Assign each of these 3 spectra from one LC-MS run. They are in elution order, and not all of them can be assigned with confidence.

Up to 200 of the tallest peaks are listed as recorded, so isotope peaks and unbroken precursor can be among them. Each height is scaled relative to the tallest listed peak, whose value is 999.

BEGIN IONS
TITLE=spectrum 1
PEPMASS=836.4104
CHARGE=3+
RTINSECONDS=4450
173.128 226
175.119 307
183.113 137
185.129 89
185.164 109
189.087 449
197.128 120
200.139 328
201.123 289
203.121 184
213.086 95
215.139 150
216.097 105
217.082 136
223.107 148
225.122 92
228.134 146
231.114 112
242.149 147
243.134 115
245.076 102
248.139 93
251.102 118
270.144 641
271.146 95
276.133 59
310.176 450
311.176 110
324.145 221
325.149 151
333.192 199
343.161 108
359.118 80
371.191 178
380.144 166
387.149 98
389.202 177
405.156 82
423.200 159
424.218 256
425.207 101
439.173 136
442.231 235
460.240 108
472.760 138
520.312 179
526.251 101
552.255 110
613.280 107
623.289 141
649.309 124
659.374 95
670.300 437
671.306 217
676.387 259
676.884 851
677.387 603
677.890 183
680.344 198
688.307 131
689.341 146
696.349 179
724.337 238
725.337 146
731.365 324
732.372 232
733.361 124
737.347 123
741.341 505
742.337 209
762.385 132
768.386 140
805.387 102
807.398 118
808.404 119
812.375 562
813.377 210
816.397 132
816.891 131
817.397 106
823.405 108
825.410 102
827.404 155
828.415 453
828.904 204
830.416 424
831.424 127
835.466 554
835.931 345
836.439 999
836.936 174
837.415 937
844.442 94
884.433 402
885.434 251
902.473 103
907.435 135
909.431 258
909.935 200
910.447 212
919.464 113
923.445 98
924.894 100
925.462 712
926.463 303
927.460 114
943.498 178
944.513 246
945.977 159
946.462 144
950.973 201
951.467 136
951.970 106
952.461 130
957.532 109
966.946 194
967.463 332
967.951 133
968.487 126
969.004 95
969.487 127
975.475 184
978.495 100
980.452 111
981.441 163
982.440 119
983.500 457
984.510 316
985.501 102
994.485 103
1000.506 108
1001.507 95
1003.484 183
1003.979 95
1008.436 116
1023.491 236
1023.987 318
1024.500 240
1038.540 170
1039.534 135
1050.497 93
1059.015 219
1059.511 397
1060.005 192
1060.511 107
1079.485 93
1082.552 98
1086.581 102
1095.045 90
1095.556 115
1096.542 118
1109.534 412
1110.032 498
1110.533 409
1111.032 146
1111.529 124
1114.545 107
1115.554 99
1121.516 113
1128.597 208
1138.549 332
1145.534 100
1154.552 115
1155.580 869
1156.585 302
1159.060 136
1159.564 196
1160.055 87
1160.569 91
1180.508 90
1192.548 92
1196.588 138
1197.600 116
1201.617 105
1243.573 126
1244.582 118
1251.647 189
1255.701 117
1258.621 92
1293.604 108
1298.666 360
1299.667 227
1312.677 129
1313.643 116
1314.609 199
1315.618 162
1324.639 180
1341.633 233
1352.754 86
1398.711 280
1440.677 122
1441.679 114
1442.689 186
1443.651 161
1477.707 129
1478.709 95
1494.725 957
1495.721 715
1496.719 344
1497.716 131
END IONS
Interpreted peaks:
189.087,b2
216.097,internal-AGS
270.144,b3-H2O
271.146,b3-H2O M+1
310.176,y2
311.176,y2 M+1
371.191,b4-H2O
380.144,internal-TDY
389.202,b4
425.207,y3
439.173,internal-DWH
442.231,b5-H2O
460.240,b5
526.251,y4
552.255,internal-IDWH
613.280,y5
670.300,y6
671.306,y6 M+1
741.341,y7
807.398,y15-H2O^2+
812.375,y8
813.377,y8 M+1
816.397,y15^2+
909.431,y16^2+
909.935,y16^2+ M+1
925.462,y9
926.463,y9 M+1
927.460,y9 M+2
966.946,y17^2+
1023.491,y18^2+
1023.987,y18^2+ M+1
1038.540,y10
1050.497,y19-NH3^2+
1059.015,y19^2+
1059.511,y19^2+ M+1
1060.005,y19^2+ M+2
1060.511,y19^2+ M+3
1109.534,y20^2+
1110.032,y20^2+ M+1
1110.533,y20^2+ M+2
1111.032,y20^2+ M+3
1159.060,y21^2+
1159.564,y21^2+ M+1
1477.707,y14-NH3
1478.709,y14-NH3 M+1
1494.725,y14
1495.721,y14 M+1
1496.719,y14 M+2
1497.716,y14 M+3
Candidate: STVTAIDWHPNNMILAAGSTDYK selected as M+2 - 0.99

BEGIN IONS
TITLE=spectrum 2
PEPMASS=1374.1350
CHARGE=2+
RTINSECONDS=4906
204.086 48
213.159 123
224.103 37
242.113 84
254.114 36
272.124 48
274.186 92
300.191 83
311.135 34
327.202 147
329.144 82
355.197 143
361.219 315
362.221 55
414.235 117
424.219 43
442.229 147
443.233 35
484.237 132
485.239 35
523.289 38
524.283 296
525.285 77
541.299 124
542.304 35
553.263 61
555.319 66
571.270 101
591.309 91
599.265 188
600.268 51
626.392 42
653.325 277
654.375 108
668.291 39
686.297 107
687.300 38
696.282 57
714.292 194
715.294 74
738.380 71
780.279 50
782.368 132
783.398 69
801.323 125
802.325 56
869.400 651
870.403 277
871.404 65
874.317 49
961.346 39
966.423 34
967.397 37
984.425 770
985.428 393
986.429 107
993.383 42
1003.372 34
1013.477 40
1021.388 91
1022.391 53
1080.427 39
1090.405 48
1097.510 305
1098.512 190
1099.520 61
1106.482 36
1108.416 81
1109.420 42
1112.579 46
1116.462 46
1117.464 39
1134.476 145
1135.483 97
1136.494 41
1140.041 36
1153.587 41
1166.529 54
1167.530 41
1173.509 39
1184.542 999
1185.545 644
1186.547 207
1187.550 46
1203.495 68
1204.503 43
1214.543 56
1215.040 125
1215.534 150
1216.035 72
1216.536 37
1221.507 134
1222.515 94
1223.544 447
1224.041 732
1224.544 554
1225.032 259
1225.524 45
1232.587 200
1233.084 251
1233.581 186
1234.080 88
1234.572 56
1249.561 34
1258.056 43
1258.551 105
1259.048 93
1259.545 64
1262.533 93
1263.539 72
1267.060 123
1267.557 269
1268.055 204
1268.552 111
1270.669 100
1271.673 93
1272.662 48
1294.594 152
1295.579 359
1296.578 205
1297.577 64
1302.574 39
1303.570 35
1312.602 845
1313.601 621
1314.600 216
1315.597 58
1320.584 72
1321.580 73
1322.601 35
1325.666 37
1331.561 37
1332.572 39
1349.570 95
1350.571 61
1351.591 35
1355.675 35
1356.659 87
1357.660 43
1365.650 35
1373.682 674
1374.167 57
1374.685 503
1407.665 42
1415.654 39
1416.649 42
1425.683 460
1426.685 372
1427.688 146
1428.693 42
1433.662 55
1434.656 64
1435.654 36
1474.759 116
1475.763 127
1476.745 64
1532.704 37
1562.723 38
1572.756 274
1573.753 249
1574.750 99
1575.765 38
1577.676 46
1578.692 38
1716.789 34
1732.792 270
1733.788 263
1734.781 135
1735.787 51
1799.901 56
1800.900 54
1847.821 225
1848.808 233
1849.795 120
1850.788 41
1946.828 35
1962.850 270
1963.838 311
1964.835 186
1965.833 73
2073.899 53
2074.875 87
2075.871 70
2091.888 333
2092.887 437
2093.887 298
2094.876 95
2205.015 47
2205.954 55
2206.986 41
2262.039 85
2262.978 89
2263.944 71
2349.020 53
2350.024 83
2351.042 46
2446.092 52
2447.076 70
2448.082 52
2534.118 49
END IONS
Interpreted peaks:
213.159,b2
224.103,internal-PSG-H2O
242.113,internal-PSG
254.114,internal-SPS-H2O
272.124,internal-SPS
274.186,y2
300.191,b3
329.144,internal-SPSG
355.197,internal-PSGI
361.219,y3
362.221,y3 M+1
484.237,internal-PSGIE
485.239,internal-PSGIE M+1
523.289,b6-H2O
524.283,y4
525.285,y4 M+1
541.299,b6
542.304,b6 M+1
599.265,internal-PSGIED
600.268,internal-PSGIED M+1
653.325,y5
654.375,b7
782.368,y6
869.400,y7
870.403,y7 M+1
871.404,y7 M+2
966.423,y8-H2O
967.397,y8-NH3
984.425,y8
985.428,y8 M+1
986.429,y8 M+2
1013.477,b10
1097.510,y9
1098.512,y9 M+1
1099.520,y9 M+2
1166.529,y10-H2O
1167.530,y10-H2O M+1
1173.509,b11
1184.542,y10
1185.545,y10 M+1
1186.547,y10 M+2
1187.550,y10 M+3
1214.543,y21-H2O^2+
1215.040,y21-H2O^2+ M+1
1215.534,y21-H2O^2+ M+2
1216.035,y21-H2O^2+ M+3
1223.544,y21^2+
1224.041,y21^2+ M+1
1224.544,y21^2+ M+2
1258.056,y22-H2O^2+
1258.551,y22-NH3^2+
1259.048,y22-NH3^2+ M+1
1259.545,y22-NH3^2+ M+2
1267.060,y22^2+
1267.557,y22^2+ M+1
1268.055,y22^2+ M+2
1268.552,y22^2+ M+3
1294.594,y11-H2O
1295.579,y11-NH3
1296.578,y11-NH3 M+1
1297.577,y11-NH3 M+2
1302.574,b12-H2O
1303.570,b12-H2O M+1
1312.602,y11
1313.601,y11 M+1
1314.600,y11 M+2
1315.597,y11 M+3
1320.584,b12
1321.580,b12 M+1
1407.665,y12-H2O
1415.654,b13-H2O
1416.649,b13-H2O M+1
1425.683,y12
1426.685,y12 M+1
1427.688,y12 M+2
1428.693,y12 M+3
1433.662,b13
1434.656,b13 M+1
1435.654,b13 M+2
1572.756,y13
1573.753,y13 M+1
1574.750,y13 M+2
1575.765,y13 M+3
1732.792,y14
1733.788,y14 M+1
1734.781,y14 M+2
1735.787,y14 M+3
1847.821,y15
1962.850,y16
1963.838,y16 M+1
1964.835,y16 M+2
1965.833,y16 M+3
2074.875,y17-NH3
2075.871,y17-NH3 M+1
2091.888,y17
2092.887,y17 M+1
2093.887,y17 M+2
2094.876,y17 M+3
2349.020,y20
2350.024,y20 M+1
2351.042,y20 M+2
2446.092,y21
2447.076,y21 M+1
2448.082,y21 M+2
Candidate: IVSPSGIEDDC[Carbamidomethyl]FIQSIDSEEYSVR selected as M+2 - 0.99

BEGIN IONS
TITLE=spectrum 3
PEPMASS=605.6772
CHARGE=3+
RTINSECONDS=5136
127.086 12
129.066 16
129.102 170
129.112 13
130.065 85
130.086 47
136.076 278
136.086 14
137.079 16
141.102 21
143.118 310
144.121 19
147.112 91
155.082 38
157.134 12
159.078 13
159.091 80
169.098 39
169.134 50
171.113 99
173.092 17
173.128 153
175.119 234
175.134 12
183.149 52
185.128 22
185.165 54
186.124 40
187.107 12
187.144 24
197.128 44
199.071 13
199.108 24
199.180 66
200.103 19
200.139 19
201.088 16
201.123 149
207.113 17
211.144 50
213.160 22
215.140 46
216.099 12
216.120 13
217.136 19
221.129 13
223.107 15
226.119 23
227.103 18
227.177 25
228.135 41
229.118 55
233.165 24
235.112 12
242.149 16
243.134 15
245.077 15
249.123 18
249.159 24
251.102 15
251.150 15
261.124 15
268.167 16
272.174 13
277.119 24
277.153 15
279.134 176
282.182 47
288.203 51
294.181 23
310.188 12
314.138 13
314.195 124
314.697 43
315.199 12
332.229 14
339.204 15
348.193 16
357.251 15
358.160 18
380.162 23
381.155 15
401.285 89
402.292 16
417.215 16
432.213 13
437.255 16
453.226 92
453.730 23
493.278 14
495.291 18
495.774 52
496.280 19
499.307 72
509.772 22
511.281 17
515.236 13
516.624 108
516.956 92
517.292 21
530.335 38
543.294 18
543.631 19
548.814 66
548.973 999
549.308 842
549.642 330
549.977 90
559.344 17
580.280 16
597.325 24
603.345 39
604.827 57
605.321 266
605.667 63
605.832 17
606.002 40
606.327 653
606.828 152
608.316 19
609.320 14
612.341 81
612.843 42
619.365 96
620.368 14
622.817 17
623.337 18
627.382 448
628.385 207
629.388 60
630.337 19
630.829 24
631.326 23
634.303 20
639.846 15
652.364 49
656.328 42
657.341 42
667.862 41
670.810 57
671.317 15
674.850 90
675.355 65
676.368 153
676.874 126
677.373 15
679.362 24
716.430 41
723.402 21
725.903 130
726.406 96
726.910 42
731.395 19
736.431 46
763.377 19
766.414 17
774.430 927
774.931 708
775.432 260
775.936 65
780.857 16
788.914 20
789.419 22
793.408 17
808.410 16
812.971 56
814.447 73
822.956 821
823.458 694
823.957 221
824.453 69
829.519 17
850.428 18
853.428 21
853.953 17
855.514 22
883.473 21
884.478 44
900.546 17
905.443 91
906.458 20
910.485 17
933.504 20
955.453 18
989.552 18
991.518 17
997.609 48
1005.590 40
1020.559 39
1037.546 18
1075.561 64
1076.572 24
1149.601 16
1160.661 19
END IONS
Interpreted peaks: no ion series assigned
Candidate: unidentified

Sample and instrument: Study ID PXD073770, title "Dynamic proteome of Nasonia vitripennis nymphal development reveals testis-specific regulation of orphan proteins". Organism of origin: Nasonia vitripennis. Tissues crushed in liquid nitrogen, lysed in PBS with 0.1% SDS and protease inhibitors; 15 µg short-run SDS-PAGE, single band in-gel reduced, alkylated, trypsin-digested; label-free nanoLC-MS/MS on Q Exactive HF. The proteins were cleaved with trypsin. Data were collected on Q Exactive HF.